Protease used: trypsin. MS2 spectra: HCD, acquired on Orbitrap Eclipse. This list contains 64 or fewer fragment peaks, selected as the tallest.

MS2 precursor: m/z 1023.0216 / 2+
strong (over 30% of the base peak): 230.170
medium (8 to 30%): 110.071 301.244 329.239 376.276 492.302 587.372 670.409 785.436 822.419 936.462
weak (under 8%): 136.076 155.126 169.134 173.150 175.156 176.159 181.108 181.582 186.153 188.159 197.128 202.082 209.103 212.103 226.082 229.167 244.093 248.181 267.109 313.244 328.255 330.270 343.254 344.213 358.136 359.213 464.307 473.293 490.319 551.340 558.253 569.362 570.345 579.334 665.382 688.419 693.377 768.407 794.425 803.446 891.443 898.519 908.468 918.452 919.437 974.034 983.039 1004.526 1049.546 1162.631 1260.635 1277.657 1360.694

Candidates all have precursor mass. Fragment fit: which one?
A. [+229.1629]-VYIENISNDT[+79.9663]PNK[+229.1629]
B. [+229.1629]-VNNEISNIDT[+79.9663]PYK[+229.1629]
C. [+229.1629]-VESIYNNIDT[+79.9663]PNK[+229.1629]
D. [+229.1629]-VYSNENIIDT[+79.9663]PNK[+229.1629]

Answer: D
The b and y ions that match come to 7 for A, 2 for B, 7 for C and 12 for D.

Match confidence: very high, 99%
Marked peaks:
imm. Y: 136.076
int SN: 202.082
int PN: 212.103
int NE-H2O: 226.082
whole tag: 230.170
int NE: 244.093
a1: 301.244
b1: 329.239
int NEN: 358.136
y1: 376.276
a2: 464.307
y2-NH3: 473.293
y2: 490.319
b2: 492.302
a3: 551.340
y3-H2O: 569.362
y3-NH3: 570.345
b3: 579.334
y3: 587.372
a4: 665.382
y4-H3PO4: 670.409
b4: 693.377
y5-H3PO4: 785.436
a5: 794.425
b5: 822.419
y6-H3PO4: 898.519
a6: 908.468
b6-H2O: 918.452
b6-NH3: 919.437
b6: 936.462
precursor-H3PO4++: 974.034
b7: 1049.546
b8: 1162.631
b9-NH3: 1260.635
b9: 1277.657
b10-H3PO4: 1360.694